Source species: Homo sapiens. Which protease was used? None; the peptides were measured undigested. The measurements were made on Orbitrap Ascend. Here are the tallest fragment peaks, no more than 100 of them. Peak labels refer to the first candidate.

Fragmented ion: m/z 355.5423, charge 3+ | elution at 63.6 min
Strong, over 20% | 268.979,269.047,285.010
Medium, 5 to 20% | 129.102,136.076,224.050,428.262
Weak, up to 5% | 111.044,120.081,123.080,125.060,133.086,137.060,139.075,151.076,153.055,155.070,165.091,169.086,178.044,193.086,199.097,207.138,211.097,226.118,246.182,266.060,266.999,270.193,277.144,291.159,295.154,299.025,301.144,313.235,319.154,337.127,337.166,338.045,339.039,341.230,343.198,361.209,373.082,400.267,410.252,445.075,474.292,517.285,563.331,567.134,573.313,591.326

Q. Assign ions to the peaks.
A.
ion	m/z
y2	246.18
y3	361.21
y4	474.29
b2	270.19
b3	341.23
b4	428.26
b5	591.33
y3-H2O	343.20
b4-H2O	410.25
b5-H2O	573.31
a3	313.24
a4	400.27
a5	563.33
imm(Y)	136.08

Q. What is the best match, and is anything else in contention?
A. RLASYLDKV - 0.99

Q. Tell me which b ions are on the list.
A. b2, b3, b4 and b5.

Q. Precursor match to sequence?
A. Using the theoretical m/z of 355.5415, one obtains an error of +2.3 ppm.

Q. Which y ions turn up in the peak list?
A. y2, y3 and y4.

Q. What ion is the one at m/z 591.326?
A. The ion observed at m/z 591.326 is b5. It represents the first 5 residues (RLASY), charge 1+.